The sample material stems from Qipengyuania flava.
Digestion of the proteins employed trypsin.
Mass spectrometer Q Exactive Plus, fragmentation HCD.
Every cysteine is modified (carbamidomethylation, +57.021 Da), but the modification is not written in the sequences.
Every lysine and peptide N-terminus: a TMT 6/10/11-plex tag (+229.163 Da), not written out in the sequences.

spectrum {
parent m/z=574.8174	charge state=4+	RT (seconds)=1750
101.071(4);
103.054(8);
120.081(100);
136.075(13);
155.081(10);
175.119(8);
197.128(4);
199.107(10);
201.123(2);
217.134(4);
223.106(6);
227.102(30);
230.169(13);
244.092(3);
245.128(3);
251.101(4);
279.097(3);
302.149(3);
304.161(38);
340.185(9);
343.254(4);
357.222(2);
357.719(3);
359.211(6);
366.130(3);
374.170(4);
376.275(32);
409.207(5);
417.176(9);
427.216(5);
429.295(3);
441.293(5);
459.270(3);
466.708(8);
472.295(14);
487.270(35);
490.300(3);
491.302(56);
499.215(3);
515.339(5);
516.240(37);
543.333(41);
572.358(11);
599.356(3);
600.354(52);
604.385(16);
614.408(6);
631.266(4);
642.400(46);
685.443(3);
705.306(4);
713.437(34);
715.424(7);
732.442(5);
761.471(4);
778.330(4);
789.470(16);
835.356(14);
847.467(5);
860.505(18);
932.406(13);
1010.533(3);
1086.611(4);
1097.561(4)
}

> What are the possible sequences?
EQIIFPEISYDQIDK (99%)

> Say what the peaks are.
imm. Q = 101.071 | imm. F = 120.081 | imm. Y = 136.075 | internal-PE-28 = 199.107 | internal-IS = 201.123 | internal-FP-28 = 217.134 | internal-SY-28 = 223.106 | internal-PE = 227.102 | whole tag = 230.169 | internal-DQ = 244.092 | internal-FP = 245.128 | internal-SY = 251.101 | internal-YD = 279.097 | internal-PEI = 340.185 | y4-18(2+) = 357.719 | b1 = 359.211 | internal-SYD = 366.130 | internal-FPE = 374.170 | y1 = 376.275 | internal-PEIS = 427.216 | b2 = 487.270 | y2 = 491.302 | a3 = 572.358 | b3 = 600.354 | y3 = 604.385 | a4 = 685.443 | internal-PEISYD = 705.306 | b4 = 713.437 | y4-17 = 715.424 | y4 = 732.442 | y5 = 847.467 | b5 = 860.505 | y6 = 1010.533 | y7 = 1097.561

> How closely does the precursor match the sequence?
Calculation gives m/z 574.8174, hence an error of 0.0 ppm.

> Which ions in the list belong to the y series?
y1, y2, y3, y4, y5, y6 and y7.